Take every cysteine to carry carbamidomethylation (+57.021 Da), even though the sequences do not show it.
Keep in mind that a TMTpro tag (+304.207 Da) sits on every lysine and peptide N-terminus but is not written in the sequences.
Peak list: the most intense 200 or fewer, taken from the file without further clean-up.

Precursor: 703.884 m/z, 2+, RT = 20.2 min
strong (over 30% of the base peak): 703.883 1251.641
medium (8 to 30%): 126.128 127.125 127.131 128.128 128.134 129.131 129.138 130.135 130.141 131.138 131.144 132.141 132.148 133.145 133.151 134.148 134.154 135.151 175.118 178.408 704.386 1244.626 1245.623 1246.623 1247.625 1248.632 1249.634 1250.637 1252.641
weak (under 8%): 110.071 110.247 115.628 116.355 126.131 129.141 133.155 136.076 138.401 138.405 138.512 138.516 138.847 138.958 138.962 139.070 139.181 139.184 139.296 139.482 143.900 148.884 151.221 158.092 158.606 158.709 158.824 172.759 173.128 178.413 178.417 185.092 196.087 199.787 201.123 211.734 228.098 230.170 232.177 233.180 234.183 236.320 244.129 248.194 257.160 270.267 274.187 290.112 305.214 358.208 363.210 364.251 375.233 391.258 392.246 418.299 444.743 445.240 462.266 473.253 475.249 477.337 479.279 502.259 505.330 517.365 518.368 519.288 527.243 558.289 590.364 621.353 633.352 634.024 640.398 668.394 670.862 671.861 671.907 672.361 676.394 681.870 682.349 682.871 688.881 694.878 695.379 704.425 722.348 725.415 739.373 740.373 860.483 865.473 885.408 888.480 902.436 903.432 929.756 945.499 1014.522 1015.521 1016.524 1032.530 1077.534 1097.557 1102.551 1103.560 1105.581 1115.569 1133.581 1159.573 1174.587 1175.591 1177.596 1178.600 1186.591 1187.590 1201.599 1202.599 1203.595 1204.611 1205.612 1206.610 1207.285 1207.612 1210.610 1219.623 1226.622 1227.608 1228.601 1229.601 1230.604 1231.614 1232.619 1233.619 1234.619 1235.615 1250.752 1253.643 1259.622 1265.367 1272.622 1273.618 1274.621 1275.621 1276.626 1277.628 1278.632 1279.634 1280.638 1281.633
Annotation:
y1 +R: 175.12
y2 +V: 274.19
y3 +T: 375.23
y4 +S: 462.27
y5 +G: 519.29
y6 +Y: 682.35
y7 +G: 739.37
y8 +Y: 902.44
y9 +L: 1015.52
b1 +S: 392.25
b2 +L: 505.33
b3 +Y: 668.39
b4 +G: 725.42
b5 +Y: 888.48
b6 +G: 945.50
b7 +S: 1032.53
b8 +T: 1133.58
y1-NH3: 158.09
y2-NH3: 257.16
y3-NH3: 358.21
y5-NH3: 502.26
y7-NH3: 722.35
y8-NH3: 885.41
b7-H2O: 1014.52
b8-H2O: 1115.57
a1: 364.25
a2: 477.34
a3: 640.40
a5: 860.48
a8: 1105.58
precursor-H2O(2+): 694.88
precursor(2+): 703.88
imm Y: 136.08
cleaved tag: 305.21
reporter: 126.13
reporter: 126.13
reporter: 127.13
reporter: 127.13
reporter: 128.13
reporter: 128.13
reporter: 129.13
reporter: 129.14
reporter: 129.14
reporter: 130.14
reporter: 130.14
reporter: 131.14
reporter: 131.14
reporter: 132.14
reporter: 132.15
reporter: 133.15
reporter: 133.15
reporter: 133.16
reporter: 134.15
reporter: 134.15
reporter: 135.15
precursor-H2O(2+) isotope: 695.38
precursor(2+) isotope: 704.39
y7 isotope: 740.37
y8 isotope: 903.43
y9 isotope: 1016.52
Top hit: SLYGYGSTVR
Confidence in the match: 0.99
Theoretical neutral mass: 1405.7526 Da | Matched intensity: 53% | Bonds covered: 9 of 9

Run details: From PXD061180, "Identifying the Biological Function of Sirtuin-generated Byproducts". Species of origin: Homo sapiens. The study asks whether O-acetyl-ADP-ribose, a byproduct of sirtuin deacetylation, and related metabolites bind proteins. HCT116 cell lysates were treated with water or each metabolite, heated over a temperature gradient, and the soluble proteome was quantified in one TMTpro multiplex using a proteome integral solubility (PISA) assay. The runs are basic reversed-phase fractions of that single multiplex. Proteins were cut into peptides with trypsin. MS instrument: Orbitrap Fusion Lumos | fragmentation: HCD.